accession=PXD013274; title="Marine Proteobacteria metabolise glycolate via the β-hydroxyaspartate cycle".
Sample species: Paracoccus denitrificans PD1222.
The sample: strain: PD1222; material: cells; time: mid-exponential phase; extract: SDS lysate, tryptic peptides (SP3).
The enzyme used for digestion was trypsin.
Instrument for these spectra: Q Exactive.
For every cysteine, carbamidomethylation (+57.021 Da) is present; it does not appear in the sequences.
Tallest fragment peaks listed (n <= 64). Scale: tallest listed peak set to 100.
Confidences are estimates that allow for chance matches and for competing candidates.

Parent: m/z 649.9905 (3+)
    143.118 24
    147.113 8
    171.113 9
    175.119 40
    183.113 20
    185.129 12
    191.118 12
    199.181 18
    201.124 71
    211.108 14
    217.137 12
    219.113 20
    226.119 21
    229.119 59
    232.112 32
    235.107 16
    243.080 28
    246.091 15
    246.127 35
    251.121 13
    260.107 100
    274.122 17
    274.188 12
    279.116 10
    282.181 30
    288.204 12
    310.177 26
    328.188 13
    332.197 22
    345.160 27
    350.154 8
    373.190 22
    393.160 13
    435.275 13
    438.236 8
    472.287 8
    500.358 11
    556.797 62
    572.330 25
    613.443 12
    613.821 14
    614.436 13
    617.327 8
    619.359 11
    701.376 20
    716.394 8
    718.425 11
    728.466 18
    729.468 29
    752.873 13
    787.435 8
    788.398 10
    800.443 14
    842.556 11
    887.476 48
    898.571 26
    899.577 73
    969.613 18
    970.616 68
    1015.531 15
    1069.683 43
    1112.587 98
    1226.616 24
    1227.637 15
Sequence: VCLAFMNPQSVEHFLR (0.99)
PTMs: only the fixed ones
Precursor mass error: +0.1 ppm
Explained intensity: 39%
Cleavages seen: 13 of 15
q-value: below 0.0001
Protein: Transcriptional regulator, IclR family (Pden_4433, A1BAF3)
Protein positions: 148-163
Fragment annotation:
m/z 175.119: y1
m/z 232.112: a2
m/z 260.107: b2
m/z 288.204: y2
m/z 332.197: internal-LAF
m/z 345.160: internal-CLA
m/z 350.154: internal-AFM
m/z 373.190: b3
m/z 393.160: internal-FMN
m/z 435.275: y3
m/z 556.797: y9^2
m/z 572.330: y4
m/z 613.821: y10^2
m/z 701.376: y5
m/z 752.873: y12^2
m/z 788.398: y13^2
m/z 800.443: y6
m/z 887.476: y7
m/z 1015.531: y8
m/z 1112.587: y9
Probably co-isolated: EVVAGLDILIVR (2+), giving b2 229.119, y2 274.188, b3 328.188, y4 500.358, y5 613.443, y6 728.466, y8 898.571, y9 969.613